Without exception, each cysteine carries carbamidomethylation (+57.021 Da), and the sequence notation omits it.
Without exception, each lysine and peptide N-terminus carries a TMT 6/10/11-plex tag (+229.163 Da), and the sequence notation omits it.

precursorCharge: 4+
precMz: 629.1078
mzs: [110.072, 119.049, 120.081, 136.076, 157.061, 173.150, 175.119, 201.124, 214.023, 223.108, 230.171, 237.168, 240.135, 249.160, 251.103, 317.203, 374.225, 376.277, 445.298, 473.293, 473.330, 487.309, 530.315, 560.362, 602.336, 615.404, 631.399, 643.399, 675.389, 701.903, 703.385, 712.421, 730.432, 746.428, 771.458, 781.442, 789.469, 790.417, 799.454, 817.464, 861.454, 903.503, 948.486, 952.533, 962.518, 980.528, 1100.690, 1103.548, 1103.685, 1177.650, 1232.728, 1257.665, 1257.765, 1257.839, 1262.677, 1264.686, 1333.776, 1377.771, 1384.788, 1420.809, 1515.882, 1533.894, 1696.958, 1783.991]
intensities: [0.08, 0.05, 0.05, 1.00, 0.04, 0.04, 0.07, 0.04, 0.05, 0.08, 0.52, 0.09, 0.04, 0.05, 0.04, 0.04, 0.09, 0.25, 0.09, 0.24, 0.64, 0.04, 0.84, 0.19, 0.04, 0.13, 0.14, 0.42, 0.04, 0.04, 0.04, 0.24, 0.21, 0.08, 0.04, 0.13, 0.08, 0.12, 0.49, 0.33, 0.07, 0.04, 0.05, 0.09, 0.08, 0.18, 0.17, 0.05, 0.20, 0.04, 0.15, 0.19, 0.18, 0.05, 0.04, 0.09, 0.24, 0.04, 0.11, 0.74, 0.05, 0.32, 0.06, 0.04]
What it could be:
1. SGVGLSSYLSTEKDASPK - 99%
Precursor mass error: +1.1 ppm
Intensity explained: 82%
Protein match: Specifically androgen-regulated gene protein (SARG, Q9BW04)
Residues: 487-504
Protein's organism: Homo sapiens
Measured neutral mass: 2512.402 Da
Fragment assignments:
imm. Y: 136.076
b4: 530.315
y9: 1420.809
y2: 473.330
whole tag: 230.171
b7-18: 799.454
b5: 643.399
b7: 817.464
y10: 1533.894
y1: 376.277
b3: 473.293
b6-18: 712.421
y8: 1333.776
b6: 730.432
y6: 1103.685
y3: 560.362
b8: 980.528
y7: 1232.728
y4: 631.399
a5: 615.404
a8: 952.533
y2(2+): 237.168
b2: 374.225
a3: 445.298
internal SY-28: 223.108
a7: 789.469
b8-18: 962.518
y5: 746.428
y11: 1696.958
y10-18: 1515.882
internal LS: 201.124
internal STEK: 675.389
y9-18(2+): 701.903
b1: 317.203
internal TEKD: 703.385
y12: 1783.991
internal EKD: 602.336
internal SY: 251.103
internal EK: 487.309

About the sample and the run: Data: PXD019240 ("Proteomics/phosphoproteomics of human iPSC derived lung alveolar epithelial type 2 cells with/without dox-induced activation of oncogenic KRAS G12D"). Organism: Homo sapiens. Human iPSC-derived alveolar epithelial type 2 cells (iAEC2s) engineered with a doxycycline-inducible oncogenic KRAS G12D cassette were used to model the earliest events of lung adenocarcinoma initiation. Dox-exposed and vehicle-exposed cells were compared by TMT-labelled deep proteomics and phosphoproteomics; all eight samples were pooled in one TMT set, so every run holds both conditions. Protease for the digest: trypsin. MS used: Q Exactive HF-X. Fragments with a clear isotope pattern were recalculated as singly charged ions.